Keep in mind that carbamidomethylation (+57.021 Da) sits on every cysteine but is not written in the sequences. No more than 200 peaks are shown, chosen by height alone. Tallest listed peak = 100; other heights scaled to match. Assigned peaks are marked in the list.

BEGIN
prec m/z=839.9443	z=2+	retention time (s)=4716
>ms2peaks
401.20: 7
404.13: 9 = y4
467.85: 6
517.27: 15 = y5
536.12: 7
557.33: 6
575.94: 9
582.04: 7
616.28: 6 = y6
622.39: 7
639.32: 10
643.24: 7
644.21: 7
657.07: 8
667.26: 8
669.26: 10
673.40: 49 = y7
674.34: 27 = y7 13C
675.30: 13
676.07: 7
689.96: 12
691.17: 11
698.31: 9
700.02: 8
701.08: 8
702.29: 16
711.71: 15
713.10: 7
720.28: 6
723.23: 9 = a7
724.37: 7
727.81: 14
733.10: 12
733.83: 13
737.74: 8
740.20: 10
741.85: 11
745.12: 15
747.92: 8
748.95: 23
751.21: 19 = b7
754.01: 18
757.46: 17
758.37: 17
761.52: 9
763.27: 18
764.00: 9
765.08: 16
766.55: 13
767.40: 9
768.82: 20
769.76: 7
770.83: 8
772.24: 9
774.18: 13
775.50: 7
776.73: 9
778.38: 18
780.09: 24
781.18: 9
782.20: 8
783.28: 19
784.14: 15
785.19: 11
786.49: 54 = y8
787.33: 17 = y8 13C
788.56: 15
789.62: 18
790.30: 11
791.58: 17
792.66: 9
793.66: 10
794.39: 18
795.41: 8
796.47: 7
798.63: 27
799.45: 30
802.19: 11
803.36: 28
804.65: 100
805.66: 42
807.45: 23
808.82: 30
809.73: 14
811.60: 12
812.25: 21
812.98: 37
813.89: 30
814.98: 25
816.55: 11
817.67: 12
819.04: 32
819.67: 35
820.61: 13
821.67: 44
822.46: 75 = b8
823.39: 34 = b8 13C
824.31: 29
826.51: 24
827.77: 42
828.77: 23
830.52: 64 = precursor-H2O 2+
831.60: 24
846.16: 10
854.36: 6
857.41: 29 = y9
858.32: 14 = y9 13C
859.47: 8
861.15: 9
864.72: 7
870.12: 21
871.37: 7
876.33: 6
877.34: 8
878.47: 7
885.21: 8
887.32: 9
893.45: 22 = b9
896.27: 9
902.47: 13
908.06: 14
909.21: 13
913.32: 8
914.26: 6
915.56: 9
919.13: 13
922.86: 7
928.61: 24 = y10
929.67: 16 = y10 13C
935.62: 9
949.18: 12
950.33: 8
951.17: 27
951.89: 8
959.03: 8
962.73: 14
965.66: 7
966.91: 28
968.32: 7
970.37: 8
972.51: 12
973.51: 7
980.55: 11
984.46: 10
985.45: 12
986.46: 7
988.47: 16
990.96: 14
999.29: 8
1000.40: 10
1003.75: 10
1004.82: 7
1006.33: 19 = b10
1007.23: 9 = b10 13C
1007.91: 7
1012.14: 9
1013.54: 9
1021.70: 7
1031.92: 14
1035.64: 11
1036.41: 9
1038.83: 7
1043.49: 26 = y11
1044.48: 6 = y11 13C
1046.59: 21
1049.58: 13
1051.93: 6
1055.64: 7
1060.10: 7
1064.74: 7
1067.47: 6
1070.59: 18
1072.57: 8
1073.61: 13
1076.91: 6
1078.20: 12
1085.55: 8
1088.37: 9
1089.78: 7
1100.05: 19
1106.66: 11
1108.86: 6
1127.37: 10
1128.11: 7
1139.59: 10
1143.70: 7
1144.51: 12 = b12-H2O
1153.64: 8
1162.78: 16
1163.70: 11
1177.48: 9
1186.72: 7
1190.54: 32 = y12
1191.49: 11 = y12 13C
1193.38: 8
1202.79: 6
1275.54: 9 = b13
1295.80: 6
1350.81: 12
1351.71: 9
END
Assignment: ISGACFDAALGVISGLK
Confidence: almost certain, 99%
Modifications: only the fixed ones
Molecular formula: C74H123N19O23S
Mass error: -1.2 ppm
Matched intensity: 21%
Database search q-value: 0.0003
Precursor neutral mass: 1677.874 Da
Residues the ladder does not order: I1-C5, S14-K17

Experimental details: Protease for the digest: trypsin. Fragmentation used: CID. The fragment scans are low resolution (about ±0.5 m/z).